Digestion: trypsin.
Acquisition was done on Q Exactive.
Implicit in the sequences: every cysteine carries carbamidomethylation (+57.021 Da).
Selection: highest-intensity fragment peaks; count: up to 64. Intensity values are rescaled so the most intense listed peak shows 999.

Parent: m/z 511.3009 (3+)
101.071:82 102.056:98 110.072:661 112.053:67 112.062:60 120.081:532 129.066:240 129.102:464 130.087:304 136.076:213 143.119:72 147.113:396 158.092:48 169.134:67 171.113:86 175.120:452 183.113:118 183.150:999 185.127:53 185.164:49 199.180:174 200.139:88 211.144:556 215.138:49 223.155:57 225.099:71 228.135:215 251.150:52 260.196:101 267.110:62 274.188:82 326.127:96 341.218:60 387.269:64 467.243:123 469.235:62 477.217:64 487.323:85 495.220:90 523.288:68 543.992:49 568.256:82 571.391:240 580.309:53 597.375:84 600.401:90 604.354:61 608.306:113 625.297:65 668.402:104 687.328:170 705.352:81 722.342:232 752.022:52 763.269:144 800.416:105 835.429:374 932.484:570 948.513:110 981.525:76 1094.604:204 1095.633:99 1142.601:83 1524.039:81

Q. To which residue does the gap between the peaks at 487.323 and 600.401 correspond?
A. The separation is 113.078, consistent with leucine or isoleucine (L/I) at residue mass 113.084.

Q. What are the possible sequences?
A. AGVPLLDEHINLLK
Estimated probability: 99%

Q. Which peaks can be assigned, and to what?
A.
| m/z | ion |
|---|---|
| 101.071 | a2 |
| 102.056 | imm E |
| 110.072 | imm H |
| 129.066 | b2 |
| 129.102 | y1-H2O |
| 130.087 | y1-NH3 |
| 147.113 | y1 |
| 200.139 | a3 |
| 228.135 | b3 |
| 260.196 | y2 |
| 341.218 | internal-INL |
| 487.323 | y4 |
| 495.220 | internal-LDEH |
| 523.288 | b10^2 |
| 580.309 | b11^2 |
| 600.401 | y5 |
| 604.354 | y10^2 |
| 705.352 | internal-PLLDEH |
| 932.484 | b9 |
| 981.525 | y8 |

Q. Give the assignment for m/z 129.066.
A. The ion observed at m/z 129.066 is b2. It represents the first 2 residues (AG), charge 1+.

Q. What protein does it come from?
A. Glutamate mutase epsilon subunit (glmE, S6A3L8, Treponema pedis), residues 67 to 80.